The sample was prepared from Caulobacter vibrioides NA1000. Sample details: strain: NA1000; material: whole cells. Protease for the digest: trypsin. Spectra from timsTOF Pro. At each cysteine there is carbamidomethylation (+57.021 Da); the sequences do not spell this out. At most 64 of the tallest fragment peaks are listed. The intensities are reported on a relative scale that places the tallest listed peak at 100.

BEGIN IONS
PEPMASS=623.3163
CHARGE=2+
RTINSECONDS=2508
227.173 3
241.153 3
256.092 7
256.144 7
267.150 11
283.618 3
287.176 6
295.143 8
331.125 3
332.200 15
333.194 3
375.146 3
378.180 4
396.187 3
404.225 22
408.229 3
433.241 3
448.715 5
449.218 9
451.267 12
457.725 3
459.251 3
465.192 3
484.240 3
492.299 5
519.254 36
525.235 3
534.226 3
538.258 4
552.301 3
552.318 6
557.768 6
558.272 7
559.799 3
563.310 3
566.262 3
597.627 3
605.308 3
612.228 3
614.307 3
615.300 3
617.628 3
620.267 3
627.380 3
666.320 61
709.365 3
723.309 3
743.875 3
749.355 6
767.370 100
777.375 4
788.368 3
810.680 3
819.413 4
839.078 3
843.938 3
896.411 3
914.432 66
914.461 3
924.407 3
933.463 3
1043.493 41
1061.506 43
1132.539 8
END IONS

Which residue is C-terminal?
Arginine (R)

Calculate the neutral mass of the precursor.
It comes to 1244.618 Da, via (m/z − 1.00728) × 2.

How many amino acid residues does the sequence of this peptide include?
Peptide length = 11 residues.

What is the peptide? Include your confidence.
LAFFTFN[+0.9840]GTAR
P(correct): 99%
Next best: none in contention

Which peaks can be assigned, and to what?
267.150	FF-CO internal
295.143	FF internal
332.200	b3
404.225	y4
448.715	y8-H2O++
457.725	y8++
519.254	y5
557.768	y10-H2O++
558.272	y10-NH3++
614.307	precursor-H2O++
666.320	y6
709.365	b6-H2O
749.355	y7-H2O
767.370	y7
896.411	y8-H2O
914.432	y8
1043.493	y9-H2O
1061.506	y9
1132.539	y10

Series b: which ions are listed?
b3.

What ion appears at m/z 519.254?
m/z 519.254 is due to y5, that is, the last 5 residues (NGTAR), charge 1+.